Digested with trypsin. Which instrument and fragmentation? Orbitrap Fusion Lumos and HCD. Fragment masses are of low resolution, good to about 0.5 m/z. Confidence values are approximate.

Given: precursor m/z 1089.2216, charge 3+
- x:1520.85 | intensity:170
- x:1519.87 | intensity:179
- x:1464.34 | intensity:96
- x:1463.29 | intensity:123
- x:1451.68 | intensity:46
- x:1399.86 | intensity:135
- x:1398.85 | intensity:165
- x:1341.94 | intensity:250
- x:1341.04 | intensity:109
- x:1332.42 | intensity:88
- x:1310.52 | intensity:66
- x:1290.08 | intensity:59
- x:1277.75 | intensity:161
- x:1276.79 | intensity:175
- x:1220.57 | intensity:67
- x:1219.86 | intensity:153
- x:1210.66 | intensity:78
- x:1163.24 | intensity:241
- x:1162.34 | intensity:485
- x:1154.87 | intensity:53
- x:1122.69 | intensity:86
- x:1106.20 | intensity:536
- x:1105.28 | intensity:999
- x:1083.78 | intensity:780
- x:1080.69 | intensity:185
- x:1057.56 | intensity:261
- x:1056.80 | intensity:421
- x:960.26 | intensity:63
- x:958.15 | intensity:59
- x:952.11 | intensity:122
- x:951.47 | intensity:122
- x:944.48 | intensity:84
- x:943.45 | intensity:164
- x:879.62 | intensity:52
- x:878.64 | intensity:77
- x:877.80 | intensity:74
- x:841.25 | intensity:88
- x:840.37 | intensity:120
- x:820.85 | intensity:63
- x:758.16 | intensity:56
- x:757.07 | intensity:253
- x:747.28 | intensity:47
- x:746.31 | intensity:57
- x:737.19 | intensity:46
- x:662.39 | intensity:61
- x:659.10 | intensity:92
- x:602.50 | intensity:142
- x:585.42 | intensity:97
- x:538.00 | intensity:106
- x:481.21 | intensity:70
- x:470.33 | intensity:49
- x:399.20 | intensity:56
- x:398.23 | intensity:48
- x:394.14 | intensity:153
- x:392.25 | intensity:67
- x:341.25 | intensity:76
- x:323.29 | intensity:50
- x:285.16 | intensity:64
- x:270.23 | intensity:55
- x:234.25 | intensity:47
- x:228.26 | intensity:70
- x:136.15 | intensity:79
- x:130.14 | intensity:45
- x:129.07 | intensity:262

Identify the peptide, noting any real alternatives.
VKLEDENDNPPIFNQPVIELSVSENNRR (confidence 99%)

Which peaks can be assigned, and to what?
481.21 y8²⁺; 538.00 y9²⁺ +L; 602.50 y10²⁺ +E; 659.10 y11²⁺ +I; 820.85 y14²⁺ +QPV; 951.47 y16²⁺ +FN; 1056.80 y18²⁺ +PI; 1105.28 y19²⁺ +P; 737.19 y19³⁺; 1162.34 y20²⁺ +N; 1219.86 y21²⁺ +D; 1276.79 y22²⁺ +N; 1341.04 y23²⁺ +E; 1398.85 y24²⁺ +D; 1463.29 y25²⁺ +E; 1519.87 y26²⁺ +L; 228.26 b2 +VK; 341.25 b3 +L; 470.33 b4 +E; 585.42 b5 +D; 943.45 b8 +END; 1210.66 y21-H2O²⁺; 1332.42 y23-H2O²⁺; 323.29 b3-H2O; 944.48 b8 M+1